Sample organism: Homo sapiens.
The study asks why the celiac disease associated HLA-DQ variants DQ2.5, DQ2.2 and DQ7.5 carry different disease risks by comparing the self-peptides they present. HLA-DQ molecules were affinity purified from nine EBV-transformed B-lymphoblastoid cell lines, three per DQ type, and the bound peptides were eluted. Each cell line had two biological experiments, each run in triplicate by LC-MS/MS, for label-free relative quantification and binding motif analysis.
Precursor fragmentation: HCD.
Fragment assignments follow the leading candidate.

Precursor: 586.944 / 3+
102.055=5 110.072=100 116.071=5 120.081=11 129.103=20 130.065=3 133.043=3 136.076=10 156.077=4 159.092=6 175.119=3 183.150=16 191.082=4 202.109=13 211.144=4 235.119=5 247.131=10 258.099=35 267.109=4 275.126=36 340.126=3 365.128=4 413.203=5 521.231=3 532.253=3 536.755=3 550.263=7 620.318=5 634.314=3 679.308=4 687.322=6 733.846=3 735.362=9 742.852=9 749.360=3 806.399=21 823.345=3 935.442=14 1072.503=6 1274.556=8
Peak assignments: E immonium at 102.055 | H immonium at 110.072 | C(cam) immonium at 133.043 | W immonium at 159.092 | int PI-CO at 183.150 | int PI at 211.144 | int HP at 235.119 | a2+ at 247.131 | int HE at 267.109 | b2+ at 275.126 | int SDH at 340.126 | y2+ at 365.128 | int PISD at 413.203 | y3+ at 521.231 | y8++ at 536.755 | int PISDH at 550.263 | y4+ at 634.314 | int PISDHE at 679.308 | b6+ at 687.322 | y12-H2O++ at 733.846 | y5+ at 735.362 | y12++ at 742.852 | y6+ at 806.399 | y7+ at 935.442 | y8+ at 1072.503 | y10+ at 1274.556
Peptide call: HHPISDHEATLRC(+57.02)W
Estimated probability: 0.50
Could also be: HHPLSDHEATLRC(+57.02)W, probability 0.50
Precursor neutral mass: 1757.810 Da